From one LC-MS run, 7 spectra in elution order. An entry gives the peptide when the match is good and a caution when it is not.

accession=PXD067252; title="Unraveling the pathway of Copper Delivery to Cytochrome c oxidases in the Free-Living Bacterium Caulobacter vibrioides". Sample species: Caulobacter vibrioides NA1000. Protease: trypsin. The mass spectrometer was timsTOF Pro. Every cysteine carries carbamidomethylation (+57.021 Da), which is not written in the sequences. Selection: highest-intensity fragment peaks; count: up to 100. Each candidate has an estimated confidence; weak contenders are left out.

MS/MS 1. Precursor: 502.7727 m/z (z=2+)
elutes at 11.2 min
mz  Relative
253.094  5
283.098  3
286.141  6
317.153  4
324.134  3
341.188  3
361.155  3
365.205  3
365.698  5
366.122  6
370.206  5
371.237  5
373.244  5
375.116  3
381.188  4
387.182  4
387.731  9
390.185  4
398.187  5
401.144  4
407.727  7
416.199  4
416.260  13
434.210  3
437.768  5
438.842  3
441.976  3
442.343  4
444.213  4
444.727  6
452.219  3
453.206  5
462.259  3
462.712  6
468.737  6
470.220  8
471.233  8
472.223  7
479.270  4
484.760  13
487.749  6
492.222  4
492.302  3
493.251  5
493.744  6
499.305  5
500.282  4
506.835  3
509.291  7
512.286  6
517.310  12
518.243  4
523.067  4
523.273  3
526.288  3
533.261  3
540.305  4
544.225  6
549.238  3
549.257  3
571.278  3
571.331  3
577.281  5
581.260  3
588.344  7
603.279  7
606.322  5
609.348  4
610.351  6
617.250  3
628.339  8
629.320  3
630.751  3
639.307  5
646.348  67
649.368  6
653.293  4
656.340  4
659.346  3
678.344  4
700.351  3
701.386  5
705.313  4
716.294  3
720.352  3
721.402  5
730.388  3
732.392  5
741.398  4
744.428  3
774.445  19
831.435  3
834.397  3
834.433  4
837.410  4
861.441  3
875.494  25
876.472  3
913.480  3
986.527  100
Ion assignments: 416.260 [y3 +QIR]; 517.310 [y4 +T]; 646.348 [y5 +E]; 774.445 [y6 +K]; 387.731 [y6^2]; 875.494 [y7 +T]; 499.305 [y4-H2O]; 500.282 [y4-NH3]; 628.339 [y5-H2O]; 629.320 [y5-NH3]; 341.188 [b3-H2O]; 470.220 [b4-H2O]; 571.278 [b5-H2O]; 286.141 [b5-H2O^2]
Candidates, best first:
- ETKETQIR | 99%
Precursor error: +1.0 ppm
Organism: Caulobacter vibrioides

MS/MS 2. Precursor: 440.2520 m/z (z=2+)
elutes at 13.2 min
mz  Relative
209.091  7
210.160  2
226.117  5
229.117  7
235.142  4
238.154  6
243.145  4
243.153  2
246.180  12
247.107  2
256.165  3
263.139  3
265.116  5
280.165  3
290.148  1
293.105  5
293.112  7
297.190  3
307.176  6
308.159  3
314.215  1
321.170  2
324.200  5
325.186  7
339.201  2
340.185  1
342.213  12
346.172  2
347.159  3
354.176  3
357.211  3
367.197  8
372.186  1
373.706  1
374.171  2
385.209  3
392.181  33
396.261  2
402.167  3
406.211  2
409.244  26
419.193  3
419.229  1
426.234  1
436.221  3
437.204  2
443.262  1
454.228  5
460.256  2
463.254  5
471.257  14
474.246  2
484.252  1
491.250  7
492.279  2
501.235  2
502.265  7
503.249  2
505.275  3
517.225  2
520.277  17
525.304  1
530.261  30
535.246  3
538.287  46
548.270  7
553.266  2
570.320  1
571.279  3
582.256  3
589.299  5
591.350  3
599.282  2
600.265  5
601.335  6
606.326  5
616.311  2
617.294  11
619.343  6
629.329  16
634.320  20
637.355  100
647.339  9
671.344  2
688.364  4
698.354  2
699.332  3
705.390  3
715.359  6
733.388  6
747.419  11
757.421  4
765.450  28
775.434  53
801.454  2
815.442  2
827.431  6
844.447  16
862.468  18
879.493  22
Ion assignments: 246.180 [y2 +VK]; 409.244 [y3 +Y]; 538.287 [y4 +E]; 637.355 [y5 +V]; 765.450 [y6 +K]; 243.145 [b2 +NK]; 342.213 [b3 +V]; 471.257 [b4 +E]; 634.320 [b5 +Y]; 733.388 [b6 +V]; 367.197 [b6^2]; 520.277 [y4-H2O]; 619.343 [y5-H2O]; 226.117 [b2-NH3]; 324.200 [b3-H2O]; 325.186 [b3-NH3]; 454.228 [b4-NH3]; 616.311 [b5-H2O]; 617.294 [b5-NH3]; 314.215 [a3]; 443.262 [a4]; 606.326 [a5]; 705.390 [a6]; 879.493 [precursor]; 229.117 [VE internal]; 235.142 [YV-CO internal]; 263.139 [YV internal]; 265.116 [EY-CO internal]; 293.112 [EY internal]; 339.201 [KVE-H2O internal]; 357.211 [KVE internal]; 374.171 [VEY-H2O internal]; 392.181 [VEY internal]; 491.250 [VEYV internal]
Candidates, best first:
- NKVEYVK | 99%
Precursor error: +3.7 ppm
Organism: Caulobacter vibrioides

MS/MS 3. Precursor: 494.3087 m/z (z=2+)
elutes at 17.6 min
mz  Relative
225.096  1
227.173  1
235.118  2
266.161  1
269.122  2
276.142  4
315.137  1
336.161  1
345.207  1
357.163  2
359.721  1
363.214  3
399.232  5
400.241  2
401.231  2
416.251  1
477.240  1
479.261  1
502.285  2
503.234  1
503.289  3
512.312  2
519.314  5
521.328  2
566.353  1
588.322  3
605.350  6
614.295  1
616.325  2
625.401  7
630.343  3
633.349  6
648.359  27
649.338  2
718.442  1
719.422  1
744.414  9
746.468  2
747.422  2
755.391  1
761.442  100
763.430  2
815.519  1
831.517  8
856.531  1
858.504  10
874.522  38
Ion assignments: 633.349 [y6]; 761.442 [y7 +K]; 874.522 [y8 +I]; 227.173 [b2 +LI]; 616.325 [y6-NH3]; 744.414 [y7-NH3]; 363.214 [b7-NH3^2]
Candidates, best first:
- LIKSRGSAR | 65%
- anything else | 35%

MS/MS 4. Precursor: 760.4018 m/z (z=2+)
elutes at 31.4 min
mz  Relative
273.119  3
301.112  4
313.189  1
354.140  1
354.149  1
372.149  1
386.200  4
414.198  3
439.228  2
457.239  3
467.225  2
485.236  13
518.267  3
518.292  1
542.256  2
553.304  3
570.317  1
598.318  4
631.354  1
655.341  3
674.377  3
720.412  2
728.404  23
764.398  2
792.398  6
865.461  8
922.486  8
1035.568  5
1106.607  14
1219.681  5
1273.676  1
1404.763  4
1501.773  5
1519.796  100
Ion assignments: 922.486 [y8]; 1035.568 [y9 +L]; 518.292 [y9^2]; 1106.607 [y10 +A]; 1219.681 [y11 +L]; 301.112 [b3 +NAD]; 414.198 [b4 +L]; 485.236 [b5 +A]; 598.318 [b6 +L]; 467.225 [b5-H2O]; 273.119 [a3]; 457.239 [a5]; 1519.796 [precursor]
Candidates, best first:
- NADLALYRAKGDGR | 90%
Precursor error: -0.8 ppm
Organism: Caulobacter vibrioides

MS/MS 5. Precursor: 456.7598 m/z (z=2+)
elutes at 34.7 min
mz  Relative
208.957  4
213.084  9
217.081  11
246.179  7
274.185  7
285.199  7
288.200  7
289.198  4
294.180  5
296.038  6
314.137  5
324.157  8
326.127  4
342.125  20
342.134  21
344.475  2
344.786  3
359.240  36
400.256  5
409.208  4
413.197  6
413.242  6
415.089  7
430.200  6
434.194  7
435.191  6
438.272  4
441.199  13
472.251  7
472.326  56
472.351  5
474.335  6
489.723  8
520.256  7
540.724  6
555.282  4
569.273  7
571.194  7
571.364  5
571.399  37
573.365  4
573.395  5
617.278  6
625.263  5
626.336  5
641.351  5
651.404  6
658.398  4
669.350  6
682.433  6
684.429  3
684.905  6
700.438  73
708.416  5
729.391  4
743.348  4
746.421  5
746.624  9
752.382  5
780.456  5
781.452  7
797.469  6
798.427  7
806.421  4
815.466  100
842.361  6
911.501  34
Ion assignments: 288.200 [y2 +LR]; 359.240 [y3 +A]; 472.326 [y4 +L]; 571.399 [y5 +V]; 342.134 [b3 +[Acetyl]-SDP]; 441.199 [b4 +V]; 217.081 [a2]; 314.137 [a3]
Candidates, best first:
- [Acetyl]-SDPVLALR | 95%
Precursor error: -2.8 ppm
Organism: Caulobacter vibrioides

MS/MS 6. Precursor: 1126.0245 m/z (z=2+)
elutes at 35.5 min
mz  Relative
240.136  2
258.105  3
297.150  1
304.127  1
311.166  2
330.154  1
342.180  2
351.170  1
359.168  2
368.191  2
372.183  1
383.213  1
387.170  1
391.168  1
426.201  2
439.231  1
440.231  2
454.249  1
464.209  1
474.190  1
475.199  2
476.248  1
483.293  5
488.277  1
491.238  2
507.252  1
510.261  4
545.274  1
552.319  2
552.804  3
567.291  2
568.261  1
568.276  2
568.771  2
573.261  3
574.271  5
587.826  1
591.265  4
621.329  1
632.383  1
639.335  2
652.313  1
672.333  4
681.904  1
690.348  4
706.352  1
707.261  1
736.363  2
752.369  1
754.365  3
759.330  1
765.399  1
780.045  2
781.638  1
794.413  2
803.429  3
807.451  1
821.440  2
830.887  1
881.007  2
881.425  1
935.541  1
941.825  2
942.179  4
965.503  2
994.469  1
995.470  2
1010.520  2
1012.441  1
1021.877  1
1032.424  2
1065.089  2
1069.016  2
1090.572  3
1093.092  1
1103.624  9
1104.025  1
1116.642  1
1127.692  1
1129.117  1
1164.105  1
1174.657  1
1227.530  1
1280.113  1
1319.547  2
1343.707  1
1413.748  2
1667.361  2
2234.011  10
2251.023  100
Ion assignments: 383.213 [y3 +HAR]; 454.249 [y4 +A]; 639.335 [y6 +AN]; 754.365 [y7 +D]; 1319.547 [y12]; 830.887 [y15^2 +VIE]; 391.168 [b4]; 690.348 [b7 +TVV]; 803.429 [b8 +I]; 736.363 [y7-H2O]; 474.190 [b5-H2O]; 573.261 [b6-H2O]; 672.333 [b7-H2O]; 2251.023 [precursor]
Candidates, best first:
- DFGATVVIEGETYDDANAHAR | 90%
Precursor error: +6.9 ppm
Organism: Caulobacter vibrioides

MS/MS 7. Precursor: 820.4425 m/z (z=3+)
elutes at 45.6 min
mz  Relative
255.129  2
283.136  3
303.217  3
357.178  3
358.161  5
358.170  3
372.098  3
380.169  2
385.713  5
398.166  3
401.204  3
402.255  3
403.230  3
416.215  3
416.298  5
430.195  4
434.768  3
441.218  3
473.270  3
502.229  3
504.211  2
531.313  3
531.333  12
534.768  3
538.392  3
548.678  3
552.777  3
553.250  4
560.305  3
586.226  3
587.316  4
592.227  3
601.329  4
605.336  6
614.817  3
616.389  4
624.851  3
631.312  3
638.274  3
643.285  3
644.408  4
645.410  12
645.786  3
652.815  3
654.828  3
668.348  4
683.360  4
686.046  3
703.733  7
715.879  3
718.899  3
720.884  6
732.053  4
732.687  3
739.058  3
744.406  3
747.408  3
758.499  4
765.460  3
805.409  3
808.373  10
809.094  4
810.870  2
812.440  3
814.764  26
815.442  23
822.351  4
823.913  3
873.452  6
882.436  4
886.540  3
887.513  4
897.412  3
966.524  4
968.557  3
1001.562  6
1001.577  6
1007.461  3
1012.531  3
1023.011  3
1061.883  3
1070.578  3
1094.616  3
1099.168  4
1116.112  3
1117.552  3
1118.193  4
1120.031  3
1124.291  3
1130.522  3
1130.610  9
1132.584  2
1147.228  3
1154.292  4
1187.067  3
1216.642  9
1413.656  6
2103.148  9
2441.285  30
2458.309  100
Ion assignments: 303.217 [y2 +RK]; 416.298 [y3 +L]; 531.333 [y4 +D]; 644.408 [y5 +I]; 886.540 [y7 +EL]; 1001.562 [y8 +D]; 1130.610 [y9 +E]; 966.524 [y16^2]; 358.170 [b3 +QTQ]; 1012.531 [b9]; 1216.642 [b11 +GF]; 434.768 [y7-H2O^2]; 715.879 [y12-NH3^2]; 398.166 [b4-NH3]; 882.436 [b8-NH3]; 720.884 [b13-H2O^2]; 814.764 [precursor-NH3^3]
Candidates, best first:
- QTQGLKDQLGFIEDELIDLRK | 99%
Precursor error: -0.4 ppm
Organism: Caulobacter vibrioides